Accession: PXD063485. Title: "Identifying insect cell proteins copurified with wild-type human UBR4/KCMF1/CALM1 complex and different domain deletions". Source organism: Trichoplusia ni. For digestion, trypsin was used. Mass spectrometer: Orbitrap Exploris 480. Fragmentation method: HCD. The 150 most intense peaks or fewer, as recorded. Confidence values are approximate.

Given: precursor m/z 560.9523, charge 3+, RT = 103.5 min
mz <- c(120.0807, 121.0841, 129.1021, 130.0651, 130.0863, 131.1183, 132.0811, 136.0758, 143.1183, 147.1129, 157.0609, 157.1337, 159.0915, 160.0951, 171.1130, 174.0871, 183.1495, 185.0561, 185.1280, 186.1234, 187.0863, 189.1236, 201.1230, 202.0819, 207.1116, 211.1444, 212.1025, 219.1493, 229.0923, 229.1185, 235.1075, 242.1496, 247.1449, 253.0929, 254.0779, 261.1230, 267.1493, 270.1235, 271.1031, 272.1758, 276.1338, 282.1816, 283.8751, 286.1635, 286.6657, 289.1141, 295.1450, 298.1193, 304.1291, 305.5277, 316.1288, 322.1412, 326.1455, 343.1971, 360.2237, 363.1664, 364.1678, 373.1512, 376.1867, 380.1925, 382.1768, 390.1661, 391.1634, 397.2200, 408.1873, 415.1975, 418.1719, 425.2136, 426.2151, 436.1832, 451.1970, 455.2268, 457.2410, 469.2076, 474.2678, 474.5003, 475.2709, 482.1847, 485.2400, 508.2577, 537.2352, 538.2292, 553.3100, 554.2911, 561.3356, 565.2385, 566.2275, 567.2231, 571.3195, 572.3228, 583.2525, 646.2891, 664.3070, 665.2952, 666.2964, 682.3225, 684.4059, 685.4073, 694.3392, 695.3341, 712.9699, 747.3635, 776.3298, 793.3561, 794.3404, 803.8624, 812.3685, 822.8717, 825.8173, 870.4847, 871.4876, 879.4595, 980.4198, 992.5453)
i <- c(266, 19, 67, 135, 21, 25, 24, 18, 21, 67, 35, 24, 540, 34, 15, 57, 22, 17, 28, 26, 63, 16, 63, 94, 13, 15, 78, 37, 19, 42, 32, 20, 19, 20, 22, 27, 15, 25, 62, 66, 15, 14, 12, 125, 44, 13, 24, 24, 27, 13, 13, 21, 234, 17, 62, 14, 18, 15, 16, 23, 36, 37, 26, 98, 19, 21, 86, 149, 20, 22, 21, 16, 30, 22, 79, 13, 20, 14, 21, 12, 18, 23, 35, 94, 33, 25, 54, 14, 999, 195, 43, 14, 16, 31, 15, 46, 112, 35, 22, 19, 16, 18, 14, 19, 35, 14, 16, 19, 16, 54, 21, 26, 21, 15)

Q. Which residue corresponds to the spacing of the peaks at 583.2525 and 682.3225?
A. The step is 99.0700; valine (V) has residue mass 99.0684 and matches it.

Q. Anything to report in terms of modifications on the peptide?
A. No reportable modification.

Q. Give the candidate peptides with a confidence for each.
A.
1) NSSFFVEWIPNNVK - 99%

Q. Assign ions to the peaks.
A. 120.0807 F immonium; 121.0841 F immonium+i; 129.1021 y1-18; 130.0863 y1-17; 147.1129 y1; 159.0915 W immonium; 160.0951 W immonium+i; 174.0871 a2; 183.1495 int IP-28; 185.0561 b2-17; 201.1230 int VE-28; 202.0819 b2; 207.1116 int SF-28; 211.1444 int IP; 212.1025 int PN; 219.1493 int FV-28; 229.0923 int NN; 229.1185 int VE; 235.1075 int SF; 247.1449 int FV; 261.1230 a3; 267.1493 int FF-28; 271.1031 b3-18; 286.1635 y5(2+); 286.6657 y5(2+)+i; 289.1141 b3; 295.1450 int FF; 298.1193 int EW-18; 304.1291 int SSF-18; 316.1288 int EW; 322.1412 int SSF; 326.1455 int PNN; 343.1971 y3-17; 360.2237 y3; 364.1678 int SFF-18; 376.1867 int FVE; 382.1768 int SFF; 408.1873 a4; 415.1975 int VEW; 418.1719 b4-18; 425.2136 int PNNV; 426.2151 int PNNV+i; 436.1832 b4; 457.2410 y4-17; 469.2076 int SSFF; 474.2678 y4; 475.2709 y4+i; 554.2911 y5-17; 565.2385 b5-18; 566.2275 b5-17; 571.3195 y5; 572.3228 y5+i; 583.2525 b5; 664.3070 b6-18; 665.2952 b6-17; 666.2964 b6-17+i; 682.3225 b6; 684.4059 y6; 685.4073 y6+i; 793.3561 b7-18; 794.3404 b7-17; 870.4847 y7; 871.4876 y7+i; 980.4198 b8-17

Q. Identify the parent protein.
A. Tubulin beta chain (LOC113494447, A0A7E5VJS6), residues 343 to 356 (not unique: other genes encoding it, 1).

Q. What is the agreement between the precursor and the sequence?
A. The calculated value is m/z 560.9509, and the resulting error is +2.6 ppm.

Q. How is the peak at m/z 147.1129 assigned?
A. mz=147.1129; ion=y1; description=the last residue (K), charge 1+